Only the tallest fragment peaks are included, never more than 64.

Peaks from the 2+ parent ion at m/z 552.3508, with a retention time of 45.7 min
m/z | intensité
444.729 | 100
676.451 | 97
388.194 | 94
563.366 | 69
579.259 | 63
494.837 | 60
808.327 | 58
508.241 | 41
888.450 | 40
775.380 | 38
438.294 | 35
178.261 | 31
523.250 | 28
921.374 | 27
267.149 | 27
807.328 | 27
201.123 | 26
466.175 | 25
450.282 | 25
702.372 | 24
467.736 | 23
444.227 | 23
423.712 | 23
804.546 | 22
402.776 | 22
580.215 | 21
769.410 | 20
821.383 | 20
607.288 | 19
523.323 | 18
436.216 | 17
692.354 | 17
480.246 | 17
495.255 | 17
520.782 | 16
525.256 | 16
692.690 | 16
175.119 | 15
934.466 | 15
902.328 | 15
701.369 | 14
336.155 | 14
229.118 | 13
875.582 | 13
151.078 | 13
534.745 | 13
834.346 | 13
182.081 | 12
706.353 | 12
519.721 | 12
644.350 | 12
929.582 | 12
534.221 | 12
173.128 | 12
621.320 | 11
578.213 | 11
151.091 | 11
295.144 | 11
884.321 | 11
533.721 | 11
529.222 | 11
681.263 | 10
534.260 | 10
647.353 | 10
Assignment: DLAKIIFKR
ID confidence: 99%
Elemental formula: C52H90N14O12
Theoretical neutral mass: 1102.6863 Da
Mass error: +0.7 ppm
Intensity explained: 27%
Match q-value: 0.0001
Annotation: 175.119 -> y1 | 450.282 -> y3 | 563.366 -> y4 | 676.451 -> y5 | 804.546 -> y6 | 402.776 -> y6^2+ | 875.582 -> y7 | 438.294 -> y7^2+ | 494.837 -> y8^2+ | 229.118 -> b2 | 929.582 -> b8 | 523.323 -> b5-H2O | 201.123 -> a2

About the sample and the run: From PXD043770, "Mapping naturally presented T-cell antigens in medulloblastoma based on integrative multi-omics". Origin (species): Homo sapiens. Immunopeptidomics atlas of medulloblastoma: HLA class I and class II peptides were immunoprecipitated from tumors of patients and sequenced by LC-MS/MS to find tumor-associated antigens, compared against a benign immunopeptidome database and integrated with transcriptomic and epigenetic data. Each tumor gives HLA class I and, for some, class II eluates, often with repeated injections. The sample: material: brain tumor tissue; clinical group: medulloblastoma; extract: HLA class I immunoprecipitation (W6/32). The spectra come from peptides that were not subjected to protease digestion. Data were collected with CID fragmentation on Orbitrap Fusion Lumos.